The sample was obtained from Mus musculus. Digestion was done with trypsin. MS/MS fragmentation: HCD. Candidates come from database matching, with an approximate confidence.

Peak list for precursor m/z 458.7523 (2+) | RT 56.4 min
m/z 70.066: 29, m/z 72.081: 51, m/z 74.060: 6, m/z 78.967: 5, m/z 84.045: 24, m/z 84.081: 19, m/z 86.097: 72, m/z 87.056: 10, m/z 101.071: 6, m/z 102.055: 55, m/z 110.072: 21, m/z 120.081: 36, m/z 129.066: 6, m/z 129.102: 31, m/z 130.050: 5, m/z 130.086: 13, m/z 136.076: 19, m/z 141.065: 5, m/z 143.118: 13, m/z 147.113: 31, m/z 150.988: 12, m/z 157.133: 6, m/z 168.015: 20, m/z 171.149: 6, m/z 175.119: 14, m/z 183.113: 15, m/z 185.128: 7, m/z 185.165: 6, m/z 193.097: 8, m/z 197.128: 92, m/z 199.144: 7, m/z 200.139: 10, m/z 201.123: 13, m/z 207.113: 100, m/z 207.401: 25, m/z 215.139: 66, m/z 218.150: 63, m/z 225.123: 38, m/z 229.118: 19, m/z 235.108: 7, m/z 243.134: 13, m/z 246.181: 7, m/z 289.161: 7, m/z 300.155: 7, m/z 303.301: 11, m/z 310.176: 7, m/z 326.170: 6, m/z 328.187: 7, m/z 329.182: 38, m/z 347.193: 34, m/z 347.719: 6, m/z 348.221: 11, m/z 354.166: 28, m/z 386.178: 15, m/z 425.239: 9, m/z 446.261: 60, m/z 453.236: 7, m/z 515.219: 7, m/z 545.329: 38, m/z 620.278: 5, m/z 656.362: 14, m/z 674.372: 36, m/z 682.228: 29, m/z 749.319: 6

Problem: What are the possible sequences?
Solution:
1) ELEEVAVK	high, 85%
2) ELEVEAVK	very low, 5%
These differ by one swap of neighbours.

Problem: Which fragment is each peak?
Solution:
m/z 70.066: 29 unknown, m/z 72.081: 51 immonium V, m/z 74.060: 6 unknown, m/z 78.967: 5 unknown, m/z 84.045: 24 immonium E-H2O, m/z 84.081: 19 immonium K-NH3, m/z 86.097: 72 immonium L/I, m/z 87.056: 10 unknown, m/z 101.071: 6 unknown, m/z 102.055: 55 a1+, m/z 110.072: 21 unknown, m/z 120.081: 36 unknown, m/z 129.066: 6 unknown, m/z 129.102: 31 y1-H2O+, m/z 130.050: 5 unknown, m/z 130.086: 13 y1-NH3+, m/z 136.076: 19 unknown, m/z 141.065: 5 unknown, m/z 143.118: 13 unknown, m/z 147.113: 31 y1+, m/z 150.988: 12 unknown, m/z 157.133: 6 unknown, m/z 168.015: 20 unknown, m/z 171.149: 6 unknown, m/z 175.119: 14 unknown, m/z 183.113: 15 unknown, m/z 185.128: 7 unknown, m/z 185.165: 6 unknown, m/z 193.097: 8 unknown, m/z 197.128: 92 unknown, m/z 199.144: 7 unknown, m/z 200.139: 10 unknown, m/z 201.123: 13 unknown, m/z 207.113: 100 unknown, m/z 207.401: 25 unknown, m/z 215.139: 66 a2+, m/z 218.150: 63 unknown, m/z 225.123: 38 b2-H2O+, m/z 229.118: 19 unknown, m/z 235.108: 7 unknown, m/z 243.134: 13 b2+, m/z 246.181: 7 y2+, m/z 289.161: 7 unknown, m/z 300.155: 7 int(EVA), m/z 303.301: 11 unknown, m/z 310.176: 7 unknown, m/z 326.170: 6 unknown, m/z 328.187: 7 unknown, m/z 329.182: 38 unknown, m/z 347.193: 34 unknown, m/z 347.719: 6 unknown, m/z 348.221: 11 unknown, m/z 354.166: 28 b3-H2O+, m/z 386.178: 15 unknown, m/z 425.239: 9 unknown, m/z 446.261: 60 unknown, m/z 453.236: 7 unknown, m/z 515.219: 7 unknown, m/z 545.329: 38 y5+, m/z 620.278: 5 unknown, m/z 656.362: 14 y6-H2O+, m/z 674.372: 36 y6+, m/z 682.228: 29 unknown, m/z 749.319: 6 unknown